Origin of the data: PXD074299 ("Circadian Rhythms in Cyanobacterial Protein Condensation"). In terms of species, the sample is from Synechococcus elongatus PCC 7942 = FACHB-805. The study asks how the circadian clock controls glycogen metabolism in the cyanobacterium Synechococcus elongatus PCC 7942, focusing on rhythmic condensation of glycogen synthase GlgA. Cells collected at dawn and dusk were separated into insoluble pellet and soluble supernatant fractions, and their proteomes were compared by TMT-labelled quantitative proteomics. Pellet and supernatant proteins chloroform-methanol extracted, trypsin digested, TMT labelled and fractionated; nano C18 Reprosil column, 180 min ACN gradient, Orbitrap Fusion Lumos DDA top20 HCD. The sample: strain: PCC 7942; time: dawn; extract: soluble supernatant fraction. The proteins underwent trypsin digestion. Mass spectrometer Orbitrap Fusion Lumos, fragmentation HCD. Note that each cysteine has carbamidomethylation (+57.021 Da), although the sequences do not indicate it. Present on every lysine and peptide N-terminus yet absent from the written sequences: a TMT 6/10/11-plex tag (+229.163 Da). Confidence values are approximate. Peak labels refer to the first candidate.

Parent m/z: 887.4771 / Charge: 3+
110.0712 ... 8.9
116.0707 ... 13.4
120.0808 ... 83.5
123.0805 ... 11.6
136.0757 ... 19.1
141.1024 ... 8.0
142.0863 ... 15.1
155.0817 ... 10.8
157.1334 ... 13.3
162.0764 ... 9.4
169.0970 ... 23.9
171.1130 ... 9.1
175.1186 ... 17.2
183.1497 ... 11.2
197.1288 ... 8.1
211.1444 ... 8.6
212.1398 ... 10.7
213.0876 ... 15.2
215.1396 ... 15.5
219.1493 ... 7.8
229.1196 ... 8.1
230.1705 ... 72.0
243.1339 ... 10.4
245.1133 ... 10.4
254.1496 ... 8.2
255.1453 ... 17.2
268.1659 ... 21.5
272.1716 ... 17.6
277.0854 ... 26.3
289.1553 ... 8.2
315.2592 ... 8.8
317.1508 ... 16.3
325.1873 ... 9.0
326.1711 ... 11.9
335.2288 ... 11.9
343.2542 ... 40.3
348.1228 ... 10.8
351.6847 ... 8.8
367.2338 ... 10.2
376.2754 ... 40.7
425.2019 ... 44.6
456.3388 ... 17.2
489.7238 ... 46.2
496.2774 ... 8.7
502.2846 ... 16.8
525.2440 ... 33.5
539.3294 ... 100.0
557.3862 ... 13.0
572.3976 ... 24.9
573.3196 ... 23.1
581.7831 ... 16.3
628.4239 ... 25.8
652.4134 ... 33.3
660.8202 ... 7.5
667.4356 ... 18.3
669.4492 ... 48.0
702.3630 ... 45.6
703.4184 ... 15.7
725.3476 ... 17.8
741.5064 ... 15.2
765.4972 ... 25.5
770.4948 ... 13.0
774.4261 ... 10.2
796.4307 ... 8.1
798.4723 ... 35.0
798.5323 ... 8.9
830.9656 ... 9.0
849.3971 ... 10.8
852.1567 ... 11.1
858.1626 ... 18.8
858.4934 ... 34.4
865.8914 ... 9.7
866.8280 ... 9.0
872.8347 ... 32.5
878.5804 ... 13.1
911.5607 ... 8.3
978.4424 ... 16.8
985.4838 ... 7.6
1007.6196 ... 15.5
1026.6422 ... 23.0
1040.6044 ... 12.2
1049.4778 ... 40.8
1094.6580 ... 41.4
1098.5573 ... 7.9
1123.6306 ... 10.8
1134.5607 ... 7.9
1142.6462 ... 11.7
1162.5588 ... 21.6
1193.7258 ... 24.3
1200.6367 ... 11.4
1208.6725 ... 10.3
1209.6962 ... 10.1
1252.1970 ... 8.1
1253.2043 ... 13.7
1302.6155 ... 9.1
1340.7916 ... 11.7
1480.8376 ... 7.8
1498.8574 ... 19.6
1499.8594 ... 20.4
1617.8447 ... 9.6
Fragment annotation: 120.0808 imm(F); 175.1186 y1+; 230.1705 cleaved tag; 255.1453 y2-NH3+; 268.1659 internal LPG; 272.1716 y2+; 348.1228 internal AEM(ox); 502.2846 b3+; 539.3294 y5+; 573.3196 b4+; 652.4134 y6+; 702.3630 b5+; 765.4972 y7+; 849.3971 b6+; 878.5804 y8+; 978.4424 b7+; 985.4838 b8-CH4SO+; 1007.6196 y9+; 1049.4778 b8+; 1094.6580 y10+; 1098.5573 b9-CH4SO+; 1134.5607 a9+; 1162.5588 b9+; 1193.7258 y11+; 1302.6155 b11-H2O+; 1340.7916 y12+; 1498.8574 y14+; 1499.8594 y14+ M+1
Peptide matches:
1. GSQAEM(ox)EAIGTFVSELLLPGLPR (confidence 99%)
Formula: C115[13C]4H195N28[15N]O37S
Calculated mass: 2659.4094 Da
Bonds covered: 17 of 22
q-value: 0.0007